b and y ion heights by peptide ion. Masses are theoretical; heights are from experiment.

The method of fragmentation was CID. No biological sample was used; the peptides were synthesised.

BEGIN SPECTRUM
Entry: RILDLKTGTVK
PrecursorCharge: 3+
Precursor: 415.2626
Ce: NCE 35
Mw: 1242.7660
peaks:
373.742 [100.00] y7(2+)
498.303 [60.11] b4
505.298 [13.77] y5
611.388 [4.31] b5
404.250 [2.57] y4
317.200 [2.32] y6(2+)
633.393 [1.71] y6
147.113 [1.18] y1
549.338 [0.89] b10(2+)
739.482 [0.72] b6
383.277 [0.64] b3
370.245 [0.33] b6(2+)
420.769 [0.32] b7(2+)
253.153 [0.32] y5(2+)
270.192 [0.26] b2
246.181 [0.26] y2
544.340 [0.22] y10(2+)
347.229 [0.22] y3
431.256 [0.17] y8(2+)
449.279 [0.15] b8(2+)
746.477 [0.07] y7
840.530 [0.03] b7
306.197 [0.03] b5(2+)
174.118 [0.02] y3(2+)
974.588 [0.02] y9
897.552 [0.02] b8
192.142 [0.01] b3(2+)
861.504 [0.01] y8
998.599 [0.01] b9
1087.672 [0.01] y10
END SPECTRUM

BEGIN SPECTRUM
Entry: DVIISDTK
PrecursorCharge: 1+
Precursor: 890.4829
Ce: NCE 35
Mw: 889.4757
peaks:
563.304 [100.00] y5
450.219 [90.19] y4
328.187 [65.97] b3
775.456 [65.92] y7
676.388 [60.35] y6
744.377 [37.99] b7
441.271 [36.18] b4
363.187 [21.24] y3
528.303 [17.21] b5
643.330 [9.48] b6
248.160 [3.05] y2
END SPECTRUM

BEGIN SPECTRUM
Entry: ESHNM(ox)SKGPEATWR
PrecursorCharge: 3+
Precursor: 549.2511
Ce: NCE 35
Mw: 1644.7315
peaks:
646.806 [100.00] y11(2+)
516.267 [61.77] y9(2+)
408.704 [56.87] y7(2+)
816.400 [40.10] y7
589.785 [38.41] y10(2+)
380.193 [33.35] y6(2+)
533.283 [33.15] y4
759.378 [24.82] y6
462.246 [20.87] y3
492.714 [20.63] b9(2+)
715.336 [17.12] y12(2+)
662.326 [15.13] y5
472.751 [12.24] y8(2+)
736.317 [12.04] b13(2+)
702.251 [11.63] b6
830.346 [10.70] b7
354.141 [9.04] b3
444.187 [8.94] b8(2+)
615.219 [8.82] b5
468.184 [8.49] b4
361.198 [7.45] y2
415.677 [6.66] b7(2+)
592.754 [6.17] b11(2+)
758.852 [5.47] y13(2+)
887.368 [5.26] b8
643.278 [5.21] b12(2+)
267.145 [3.10] y4(2+)
217.082 [2.90] b2
308.113 [2.86] b5(2+)
175.119 [2.79] y1
557.235 [2.48] b10(2+)
231.627 [1.50] y3(2+)
181.103 [1.38] y2(2+)
944.495 [0.80] y8
984.420 [0.58] b9
1031.527 [0.45] y9
END SPECTRUM

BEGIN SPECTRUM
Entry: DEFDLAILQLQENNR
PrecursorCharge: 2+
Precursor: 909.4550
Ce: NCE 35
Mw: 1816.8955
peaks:
1014.533 [100.00] y8
804.377 [79.35] b7
1158.604 [65.48] b10
773.390 [65.43] y6
660.306 [63.62] y5
532.247 [47.61] y4
1127.617 [45.63] y9
901.449 [42.65] y7
691.293 [39.43] b6
1286.663 [30.62] b11
1045.520 [29.93] b9
1198.654 [28.71] y10
1415.705 [21.20] b12
917.461 [20.36] b8
403.205 [14.82] y3
620.256 [14.55] b5
787.420 [9.11] y13(2+)
1529.748 [7.82] b13
507.172 [6.79] b4
1311.738 [6.73] y11
1643.791 [4.99] b14
289.162 [4.01] y2
1426.765 [3.60] y12
392.145 [3.35] b3
656.373 [1.86] y11(2+)
1573.833 [1.23] y13
713.886 [1.11] y12(2+)
599.831 [0.60] y10(2+)
564.312 [0.51] y9(2+)
451.228 [0.37] y7(2+)
END SPECTRUM

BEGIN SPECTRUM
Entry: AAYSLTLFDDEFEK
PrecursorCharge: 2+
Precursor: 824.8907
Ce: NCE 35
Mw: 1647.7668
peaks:
929.389 [100.00] y7
1143.520 [64.21] y9
1042.473 [39.97] y8
782.320 [37.89] y6
753.854 [18.35] y12(2+)
720.393 [16.19] b7
667.293 [10.70] y5
1343.637 [9.30] y11
1256.604 [9.17] y10
607.309 [8.62] b6
867.461 [8.55] b8
1502.669 [7.22] b13
506.261 [6.48] b5
423.224 [6.07] y3
982.488 [5.38] b9
1226.558 [5.20] b11
552.266 [4.24] y4
1097.515 [3.70] b10
1373.626 [2.74] b12
393.177 [2.26] b4
276.155 [1.10] y2
789.372 [0.93] y13(2+)
306.145 [0.93] b3
1506.700 [0.90] y12
572.264 [0.85] y9(2+)
672.322 [0.80] y11(2+)
628.806 [0.58] y10(2+)
465.198 [0.40] y7(2+)
END SPECTRUM

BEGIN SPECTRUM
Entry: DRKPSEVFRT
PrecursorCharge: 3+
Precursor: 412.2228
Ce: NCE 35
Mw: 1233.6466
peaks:
400.230 [100.00] b3
522.303 [84.20] y4
423.235 [82.49] y3
651.346 [22.00] y5
357.182 [14.57] b6(2+)
276.167 [12.26] y2
738.378 [9.92] y6
272.135 [8.52] b2
249.145 [5.47] b4(2+)
292.661 [5.44] b5(2+)
261.655 [5.24] y4(2+)
713.358 [4.59] b6
497.283 [3.52] b4
480.251 [3.48] b8(2+)
482.267 [3.20] y8(2+)
212.121 [1.88] y3(2+)
835.431 [1.82] y7
120.066 [1.76] y1
418.219 [1.55] y7(2+)
558.301 [1.33] b9(2+)
584.315 [1.01] b5
560.317 [0.86] y9(2+)
812.426 [0.54] b7
200.619 [0.30] b3(2+)
959.495 [0.06] b8
END SPECTRUM

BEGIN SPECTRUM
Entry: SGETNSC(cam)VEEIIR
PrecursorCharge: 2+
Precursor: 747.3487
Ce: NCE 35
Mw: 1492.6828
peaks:
659.372 [100.00] y5
1005.503 [67.38] y8
918.471 [66.55] y7
964.368 [63.62] b9
530.330 [49.49] y4
758.441 [42.43] y6
1119.546 [35.60] y9
401.287 [25.78] y3
1220.594 [20.74] y10
610.801 [20.56] y10(2+)
1319.578 [19.67] b12
288.203 [18.57] y2
274.103 [11.55] b3
835.325 [10.71] b8
1206.494 [10.55] b11
1093.410 [8.28] b10
576.226 [8.15] b6
675.322 [7.93] y11(2+)
503.255 [6.81] y8(2+)
375.151 [6.38] b4
489.194 [6.27] b5
703.833 [4.31] y12(2+)
560.277 [3.03] y9(2+)
736.257 [2.29] b7
1349.637 [0.74] y11
END SPECTRUM

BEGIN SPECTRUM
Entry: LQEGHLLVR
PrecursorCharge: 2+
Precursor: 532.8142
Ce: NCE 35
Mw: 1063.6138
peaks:
823.478 [100.00] y7
694.436 [46.19] y6
242.150 [20.94] b2
476.272 [17.75] y8(2+)
387.271 [16.76] y3
500.355 [16.17] y4
637.414 [13.23] y5
412.243 [12.70] y7(2+)
890.509 [11.06] b8
678.357 [10.50] b6
791.441 [7.22] b7
274.187 [6.76] y2
565.273 [6.73] b5
371.193 [6.60] b3
175.119 [5.66] y1
347.722 [2.22] y6(2+)
319.211 [2.05] y5(2+)
951.537 [1.89] y8
428.214 [1.59] b4
339.682 [0.13] b6(2+)
396.224 [0.05] b7(2+)
250.681 [0.04] y4(2+)
283.140 [0.02] b5(2+)
END SPECTRUM

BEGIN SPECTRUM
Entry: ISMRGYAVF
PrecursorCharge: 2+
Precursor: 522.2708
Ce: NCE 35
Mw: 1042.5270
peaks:
878.455 [100.00] b8
439.731 [65.72] b8(2+)
779.387 [34.03] b7
166.086 [25.66] y1
265.155 [11.74] y2
708.350 [10.14] b6
843.418 [5.62] y7
499.255 [4.62] y4
390.197 [3.99] b7(2+)
488.265 [3.44] b4
930.450 [3.09] y8
336.192 [1.95] y3
712.378 [1.51] y6
201.123 [1.47] b2
465.729 [1.36] y8(2+)
545.286 [1.00] b5
422.213 [0.75] y7(2+)
556.277 [0.39] y5
354.679 [0.28] b6(2+)
332.164 [0.14] b3
273.147 [0.11] b5(2+)
356.692 [0.04] y6(2+)
END SPECTRUM